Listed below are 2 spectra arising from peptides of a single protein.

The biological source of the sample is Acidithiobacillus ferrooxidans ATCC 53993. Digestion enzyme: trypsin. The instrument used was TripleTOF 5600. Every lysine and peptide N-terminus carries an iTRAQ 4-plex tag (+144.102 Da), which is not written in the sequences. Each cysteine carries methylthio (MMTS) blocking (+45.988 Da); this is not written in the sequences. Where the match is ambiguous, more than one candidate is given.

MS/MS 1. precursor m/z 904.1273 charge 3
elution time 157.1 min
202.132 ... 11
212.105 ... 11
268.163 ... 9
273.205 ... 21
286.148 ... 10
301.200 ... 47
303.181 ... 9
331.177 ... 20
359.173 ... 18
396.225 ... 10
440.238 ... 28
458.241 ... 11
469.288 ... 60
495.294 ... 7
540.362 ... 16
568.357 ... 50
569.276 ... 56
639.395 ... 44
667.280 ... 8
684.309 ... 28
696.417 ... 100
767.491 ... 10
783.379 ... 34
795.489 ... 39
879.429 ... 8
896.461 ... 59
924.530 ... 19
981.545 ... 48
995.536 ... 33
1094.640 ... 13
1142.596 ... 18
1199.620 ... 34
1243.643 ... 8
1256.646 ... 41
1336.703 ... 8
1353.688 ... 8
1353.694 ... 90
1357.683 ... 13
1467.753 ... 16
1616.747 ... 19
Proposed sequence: GVPAVAGVEGLCNPGGFVLVDEHQR (confidence 99%)
Annotation:
696.417  b7
469.288  b4
896.461  y7
569.276  y4
568.357  b5
981.545  b10
301.200  b2
639.395  b6
1256.646  y11
795.489  b8
1199.620  y10
783.379  y6
995.536  y8
684.309  y5
440.238  y3
273.205  a2
924.530  b9
1616.747  y14
1142.596  y9
359.173  internal PGGF
1467.753  y13
540.362  a5
1094.640  b11
1357.683  b13
202.132  b1
212.105  y3-NH3^2
458.241  internal PGGFV
396.225  internal PAVAG
767.491  a8
286.148  y2-NH3
303.181  y2
667.280  y5-NH3
1243.643  b12
879.429  y7-NH3
1353.688  y12
495.294  internal PAVAGV

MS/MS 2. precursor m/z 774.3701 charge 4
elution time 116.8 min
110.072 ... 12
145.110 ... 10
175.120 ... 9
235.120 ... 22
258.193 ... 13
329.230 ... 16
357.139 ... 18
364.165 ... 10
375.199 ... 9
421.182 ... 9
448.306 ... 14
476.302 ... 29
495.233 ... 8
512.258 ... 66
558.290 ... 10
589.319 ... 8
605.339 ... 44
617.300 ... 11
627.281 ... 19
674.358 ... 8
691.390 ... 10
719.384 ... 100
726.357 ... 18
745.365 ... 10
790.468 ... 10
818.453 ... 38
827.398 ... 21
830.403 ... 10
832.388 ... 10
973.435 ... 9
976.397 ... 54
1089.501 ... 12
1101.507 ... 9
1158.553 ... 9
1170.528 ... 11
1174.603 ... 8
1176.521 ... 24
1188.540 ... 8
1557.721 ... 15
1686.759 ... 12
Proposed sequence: LAFENVPGSDPHEGPVQSICTVDHAER (confidence 99%)
Annotation:
719.384  b5
512.258  y4
976.397  y8
605.339  b4
818.453  b6
476.302  b3
1176.521  y10
235.120  internal PH
827.398  y7
627.281  y5
726.357  y6
357.139  internal PGSD
329.230  b2
1557.721  y14
448.306  a3
258.193  b1
110.072  immonium H
1686.759  y15
1089.501  y9
617.300  internal PHEGPV
145.110  whole tag
691.390  a5
375.199  y3
421.182  internal PHEG
175.120  y1
1174.603  b10
1188.540  y22^2
495.233  y4-NH3

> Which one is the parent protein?
Sulfide-quinone reductase (AFE_1792, B7JBP8).

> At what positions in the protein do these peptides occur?
LAFENVPGSDPHEGPVQSICTVDHAER (109-135), GVPAVAGVEGLCNPGGFVLVDEHQR (266-290).

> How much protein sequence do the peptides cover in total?
The sequence coverage is 52 of 434 residues, equal to 12%.